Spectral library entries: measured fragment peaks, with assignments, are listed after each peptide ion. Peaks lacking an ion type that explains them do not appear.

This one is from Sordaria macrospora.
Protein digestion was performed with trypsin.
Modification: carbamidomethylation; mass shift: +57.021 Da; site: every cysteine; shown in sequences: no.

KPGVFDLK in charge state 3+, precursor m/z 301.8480
70.066 2 Imm-P
72.081 37 Imm-V
84.081 37 Imm-K-NH3
86.097 11 Imm-L/I
88.039 5 Imm-D
120.081 100 Imm-F
129.102 31 y1-H2O
130.086 15 y1-NH3
147.113 29 y1
155.082 5 internal-PG
157.098 2 internal-GV
209.128 10 b2-NH3
226.154 24 b2
235.108 2 internal-FD-CO
242.186 2 y2-H2O
254.148 11 internal-PGV
260.197 35 y2
261.650 2 y4²⁺
263.103 6 internal-FD
265.166 7 b3-H2O
266.149 7 b3-NH3
283.175 20 b3
354.250 3 a4
364.234 1 b4-H2O
365.217 2 b4-NH3
375.221 18 y3
382.243 26 b4
522.291 10 y4
How sure: high, 99%

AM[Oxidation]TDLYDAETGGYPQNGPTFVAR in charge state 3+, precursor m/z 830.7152
175.119 5 y1
198.124 1 internal-PQ-CO
216.097 3 internal-TGG
219.080 4 b2
226.118 10 internal-PQ
246.156 4 y2
249.091 1 internal-M[Oxidation]T
340.161 4 internal-PQN
345.224 2 y3
435.154 3 b4
492.290 2 y4
530.230 1 b5-H2O
548.235 3 b5
690.393 11 y6
693.288 1 b6-H2O
711.301 4 b6
747.413 21 y7
808.312 1 b7-H2O
826.324 2 b7
844.425 3 y8-NH3
861.460 27 y8
897.368 2 b8
972.480 6 y9-NH3
989.516 4 y9
1026.407 1 b9
1069.536 15 y10-NH3
1086.568 100 y10
1223.481 1 b12-H2O
1241.490 2 b12
1249.624 4 y11
How sure: high, 99%